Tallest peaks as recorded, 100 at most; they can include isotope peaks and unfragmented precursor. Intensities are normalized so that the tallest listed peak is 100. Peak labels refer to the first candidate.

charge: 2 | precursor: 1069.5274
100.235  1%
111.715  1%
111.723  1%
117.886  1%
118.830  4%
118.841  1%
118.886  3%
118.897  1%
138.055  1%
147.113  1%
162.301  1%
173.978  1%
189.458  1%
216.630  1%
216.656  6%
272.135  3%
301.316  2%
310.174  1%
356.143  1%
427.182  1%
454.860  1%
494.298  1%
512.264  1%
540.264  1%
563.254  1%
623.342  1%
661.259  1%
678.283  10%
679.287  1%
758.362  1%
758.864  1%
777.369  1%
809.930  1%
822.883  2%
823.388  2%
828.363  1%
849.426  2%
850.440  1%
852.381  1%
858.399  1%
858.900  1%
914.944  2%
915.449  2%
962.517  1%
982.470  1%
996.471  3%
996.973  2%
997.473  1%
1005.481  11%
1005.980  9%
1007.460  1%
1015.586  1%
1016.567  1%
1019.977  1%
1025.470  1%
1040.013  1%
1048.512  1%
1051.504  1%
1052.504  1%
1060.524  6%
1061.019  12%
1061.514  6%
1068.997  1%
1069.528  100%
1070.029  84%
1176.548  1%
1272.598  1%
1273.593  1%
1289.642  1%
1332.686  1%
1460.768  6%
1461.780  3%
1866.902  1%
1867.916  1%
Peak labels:
m/z 147.113: y1
m/z 272.135: b2
m/z 310.174: y2
m/z 356.143: internal-PEE
m/z 427.182: internal-PEEA
m/z 494.298: y4
m/z 540.264: internal-PEEAL
m/z 563.254: b4
m/z 623.342: y5
m/z 661.259: b5-NH3
m/z 678.283: b5
m/z 679.287: b5 13C
m/z 758.362: b12²⁺
m/z 758.864: b12²⁺ 13C
m/z 822.883: b13²⁺
m/z 823.388: b13²⁺ 13C
m/z 849.426: y7
m/z 858.399: b14²⁺
m/z 858.900: b14²⁺ 13C
m/z 914.944: b15²⁺
m/z 915.449: b15²⁺ 13C
m/z 962.517: y8
m/z 982.470: y16-H2O²⁺
m/z 996.471: b16²⁺
m/z 996.973: b16²⁺ 13C
m/z 997.473: b16²⁺ 13C2
m/z 1060.524: precursor-H2O²⁺
m/z 1061.019: precursor-NH3²⁺
m/z 1061.514: precursor-NH3²⁺ 13C
m/z 1069.528: precursor²⁺
m/z 1070.029: precursor²⁺ 13C
m/z 1176.548: b9
m/z 1272.598: b10-NH3
m/z 1273.593: b10-NH3 13C
m/z 1289.642: b10
m/z 1460.768: y12
m/z 1461.780: y12 13C
m/z 1866.902: y15
m/z 1867.916: y15 13C
Plausible peptides: {"RDYQDVRNEIPEEALYK": "very strong, 99%"}
Modified residues: none | Molecular formula: C93H144N26O32 | Theoretical neutral mass: 2137.0440 Da | Bond coverage: 10 of 16 | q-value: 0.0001 | Protein match: Plasma membrane calcium-transporting ATPase 1 (Atp2b1, G5E829) | Protein's organism: Mus musculus | Order taken from the database: R1-D2, Y3-Q4, V6-E9, P11-E12

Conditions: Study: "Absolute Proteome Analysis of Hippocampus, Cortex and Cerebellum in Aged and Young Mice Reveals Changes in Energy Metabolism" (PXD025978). Sample organism: Mus musculus. The sample: strain: C57BL/10J; extract: SDS lysate, MED FASP LysC and trypsin digest. The sample was digested using trypsin. The instrument was Q Exactive HF, and the fragmentation method was HCD.